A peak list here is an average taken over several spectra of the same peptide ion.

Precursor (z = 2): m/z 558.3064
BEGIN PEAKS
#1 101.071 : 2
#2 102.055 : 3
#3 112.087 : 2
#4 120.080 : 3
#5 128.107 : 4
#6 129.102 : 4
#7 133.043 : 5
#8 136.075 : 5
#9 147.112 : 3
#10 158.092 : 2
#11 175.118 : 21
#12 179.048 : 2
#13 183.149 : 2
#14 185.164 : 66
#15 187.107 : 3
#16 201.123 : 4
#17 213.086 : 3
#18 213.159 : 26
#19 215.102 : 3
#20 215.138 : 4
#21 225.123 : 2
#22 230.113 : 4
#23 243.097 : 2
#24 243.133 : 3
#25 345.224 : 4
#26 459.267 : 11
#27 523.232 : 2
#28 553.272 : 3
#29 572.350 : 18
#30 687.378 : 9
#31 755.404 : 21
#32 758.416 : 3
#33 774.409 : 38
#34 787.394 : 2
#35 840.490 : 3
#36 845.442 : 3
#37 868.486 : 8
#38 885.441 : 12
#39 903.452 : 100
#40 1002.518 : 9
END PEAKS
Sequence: LVESDINGLR
Probability correct: 0.99
Mods: none
Theoretical neutral mass: 1114.5982 Da
Backbone bonds with an ion: 8 of 9
Peak labels:
y1 175.118
y3 345.224
y4 459.267
y5 572.350
y6 687.378
y7 774.409
y8 903.452
y9 1002.518
b2 213.159
y1-NH3 158.092
y8-H2O 885.441
a2 185.164
imm E 102.055
imm R-NH3 112.087

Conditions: Species: Homo sapiens. Fragmentation: HCD.